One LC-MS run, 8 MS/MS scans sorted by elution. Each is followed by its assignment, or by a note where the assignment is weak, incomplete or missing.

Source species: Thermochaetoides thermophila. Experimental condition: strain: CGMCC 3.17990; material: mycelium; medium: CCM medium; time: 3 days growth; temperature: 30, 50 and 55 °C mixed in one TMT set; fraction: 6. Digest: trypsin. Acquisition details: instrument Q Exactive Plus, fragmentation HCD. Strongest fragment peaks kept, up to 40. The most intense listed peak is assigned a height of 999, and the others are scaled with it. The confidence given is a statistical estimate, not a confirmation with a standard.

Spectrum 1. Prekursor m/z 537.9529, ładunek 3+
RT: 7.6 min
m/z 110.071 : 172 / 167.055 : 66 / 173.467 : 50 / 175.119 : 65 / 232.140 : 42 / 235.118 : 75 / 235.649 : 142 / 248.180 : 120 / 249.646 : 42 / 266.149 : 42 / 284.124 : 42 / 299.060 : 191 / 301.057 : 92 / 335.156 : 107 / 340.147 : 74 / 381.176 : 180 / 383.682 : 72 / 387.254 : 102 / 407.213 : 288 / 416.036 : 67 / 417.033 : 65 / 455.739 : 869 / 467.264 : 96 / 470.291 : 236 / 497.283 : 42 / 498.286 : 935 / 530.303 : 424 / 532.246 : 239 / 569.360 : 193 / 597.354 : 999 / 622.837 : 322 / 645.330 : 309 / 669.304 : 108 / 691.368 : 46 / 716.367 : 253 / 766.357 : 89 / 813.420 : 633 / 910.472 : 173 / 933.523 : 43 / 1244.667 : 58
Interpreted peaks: no assignments
Match: unknown

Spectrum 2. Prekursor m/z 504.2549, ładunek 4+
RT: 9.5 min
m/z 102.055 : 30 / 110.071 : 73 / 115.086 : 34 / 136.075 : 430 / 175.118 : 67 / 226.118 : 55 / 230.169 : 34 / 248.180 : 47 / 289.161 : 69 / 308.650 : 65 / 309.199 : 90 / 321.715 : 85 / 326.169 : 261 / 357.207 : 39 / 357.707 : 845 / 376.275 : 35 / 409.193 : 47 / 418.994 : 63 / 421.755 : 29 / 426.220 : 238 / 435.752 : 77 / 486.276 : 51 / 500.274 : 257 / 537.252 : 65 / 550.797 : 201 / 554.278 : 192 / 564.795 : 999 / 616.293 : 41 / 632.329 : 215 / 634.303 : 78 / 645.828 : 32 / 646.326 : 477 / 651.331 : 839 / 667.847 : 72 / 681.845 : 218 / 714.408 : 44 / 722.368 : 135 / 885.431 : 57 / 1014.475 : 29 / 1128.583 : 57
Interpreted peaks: no assignments
Match: unidentified

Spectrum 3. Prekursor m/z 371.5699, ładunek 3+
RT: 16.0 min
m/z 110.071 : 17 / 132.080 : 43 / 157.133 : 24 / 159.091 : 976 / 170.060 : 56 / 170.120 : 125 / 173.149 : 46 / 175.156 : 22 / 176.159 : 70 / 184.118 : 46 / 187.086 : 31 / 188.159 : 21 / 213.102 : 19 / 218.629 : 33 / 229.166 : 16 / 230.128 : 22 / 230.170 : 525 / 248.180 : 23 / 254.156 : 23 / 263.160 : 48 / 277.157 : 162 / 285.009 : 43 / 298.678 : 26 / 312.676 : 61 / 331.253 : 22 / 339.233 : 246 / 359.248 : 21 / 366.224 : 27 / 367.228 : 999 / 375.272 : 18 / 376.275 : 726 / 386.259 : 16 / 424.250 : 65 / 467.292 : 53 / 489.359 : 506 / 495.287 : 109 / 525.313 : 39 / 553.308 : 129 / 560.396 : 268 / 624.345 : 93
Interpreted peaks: no assignments
Match: unknown

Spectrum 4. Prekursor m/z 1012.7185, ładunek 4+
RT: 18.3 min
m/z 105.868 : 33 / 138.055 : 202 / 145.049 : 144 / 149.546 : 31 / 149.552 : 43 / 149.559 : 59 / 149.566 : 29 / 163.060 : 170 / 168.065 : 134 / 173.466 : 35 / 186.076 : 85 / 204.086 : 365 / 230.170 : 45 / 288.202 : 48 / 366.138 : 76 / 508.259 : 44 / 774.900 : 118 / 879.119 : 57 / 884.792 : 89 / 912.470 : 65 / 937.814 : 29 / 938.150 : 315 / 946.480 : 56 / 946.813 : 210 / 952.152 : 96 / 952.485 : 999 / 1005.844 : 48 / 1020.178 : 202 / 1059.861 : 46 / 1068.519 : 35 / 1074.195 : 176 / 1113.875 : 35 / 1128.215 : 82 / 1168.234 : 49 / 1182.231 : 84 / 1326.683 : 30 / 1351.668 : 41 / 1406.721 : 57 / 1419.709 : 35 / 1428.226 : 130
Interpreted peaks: no assignments
Match: no peptide assigned

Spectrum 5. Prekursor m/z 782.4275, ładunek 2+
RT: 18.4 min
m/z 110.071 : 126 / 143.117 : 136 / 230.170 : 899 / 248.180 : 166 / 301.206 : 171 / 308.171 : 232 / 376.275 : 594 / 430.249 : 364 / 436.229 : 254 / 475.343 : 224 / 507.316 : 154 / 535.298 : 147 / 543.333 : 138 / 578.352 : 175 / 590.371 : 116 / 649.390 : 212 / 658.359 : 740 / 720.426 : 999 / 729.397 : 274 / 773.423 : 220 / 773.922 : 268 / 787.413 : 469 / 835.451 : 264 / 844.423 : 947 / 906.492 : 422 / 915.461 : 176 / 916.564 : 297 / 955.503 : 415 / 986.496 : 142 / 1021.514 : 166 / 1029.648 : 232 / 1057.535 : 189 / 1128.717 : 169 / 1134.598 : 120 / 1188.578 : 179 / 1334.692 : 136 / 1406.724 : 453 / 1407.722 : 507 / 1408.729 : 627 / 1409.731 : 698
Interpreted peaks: y1 at 376.28, y2 at 507.32, y3 at 578.35, y4 at 649.39, y5 at 720.43, b1 at 301.21, b2 at 430.25, b3 at 543.33, b4 at 658.36, b5 at 729.40, prec-NH3++ at 773.42, intact tag at 230.17, prec-NH3++ 13C at 773.92
Match: [TMT6plex]-AELDANAAAMK[TMT6plex] via the M+1 peak (confidence 90%)
PTMs: a TMT 6/10/11-plex tag on the N-terminus and a TMT 6/10/11-plex tag on K11; Monoisotopic mass: 1561.8540 Da

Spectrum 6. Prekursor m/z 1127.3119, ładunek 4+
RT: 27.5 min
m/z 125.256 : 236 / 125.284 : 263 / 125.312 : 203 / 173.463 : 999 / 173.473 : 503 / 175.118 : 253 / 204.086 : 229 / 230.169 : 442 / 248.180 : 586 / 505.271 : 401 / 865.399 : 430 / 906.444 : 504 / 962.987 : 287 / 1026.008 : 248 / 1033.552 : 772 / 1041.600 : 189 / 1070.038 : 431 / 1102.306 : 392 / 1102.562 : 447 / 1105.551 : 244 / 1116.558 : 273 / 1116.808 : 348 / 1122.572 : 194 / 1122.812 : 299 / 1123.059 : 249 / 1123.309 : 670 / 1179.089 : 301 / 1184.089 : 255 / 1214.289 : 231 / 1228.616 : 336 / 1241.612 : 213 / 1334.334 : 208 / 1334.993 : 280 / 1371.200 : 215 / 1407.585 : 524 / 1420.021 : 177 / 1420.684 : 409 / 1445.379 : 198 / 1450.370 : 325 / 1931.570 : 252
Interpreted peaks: no assignments
Match: no reliable match

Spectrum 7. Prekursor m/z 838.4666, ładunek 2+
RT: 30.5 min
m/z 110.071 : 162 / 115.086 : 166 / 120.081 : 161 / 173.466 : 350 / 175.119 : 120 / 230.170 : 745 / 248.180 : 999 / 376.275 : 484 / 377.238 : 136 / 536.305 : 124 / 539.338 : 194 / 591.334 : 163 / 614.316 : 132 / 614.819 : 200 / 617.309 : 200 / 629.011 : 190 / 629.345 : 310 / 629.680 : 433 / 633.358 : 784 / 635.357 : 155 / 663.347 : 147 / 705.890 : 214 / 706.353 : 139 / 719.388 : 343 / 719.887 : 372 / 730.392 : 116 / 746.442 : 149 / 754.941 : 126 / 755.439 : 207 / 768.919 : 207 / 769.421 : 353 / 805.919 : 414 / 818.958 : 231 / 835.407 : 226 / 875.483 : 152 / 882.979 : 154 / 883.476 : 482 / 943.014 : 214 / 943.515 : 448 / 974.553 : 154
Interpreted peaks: no assignments
Match: no peptide assigned

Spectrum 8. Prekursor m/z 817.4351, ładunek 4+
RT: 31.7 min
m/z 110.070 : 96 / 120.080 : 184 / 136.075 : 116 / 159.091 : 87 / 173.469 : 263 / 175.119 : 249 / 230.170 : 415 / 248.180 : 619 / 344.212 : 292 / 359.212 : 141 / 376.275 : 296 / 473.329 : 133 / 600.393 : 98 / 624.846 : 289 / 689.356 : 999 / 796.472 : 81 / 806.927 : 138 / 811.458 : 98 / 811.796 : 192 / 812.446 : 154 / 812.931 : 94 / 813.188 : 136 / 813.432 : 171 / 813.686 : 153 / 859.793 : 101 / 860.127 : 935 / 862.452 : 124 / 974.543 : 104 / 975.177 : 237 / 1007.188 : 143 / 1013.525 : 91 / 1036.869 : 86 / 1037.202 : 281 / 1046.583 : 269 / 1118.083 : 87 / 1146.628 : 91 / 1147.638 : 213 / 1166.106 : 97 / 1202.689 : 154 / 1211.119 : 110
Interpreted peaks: no assignments
Match: no confident match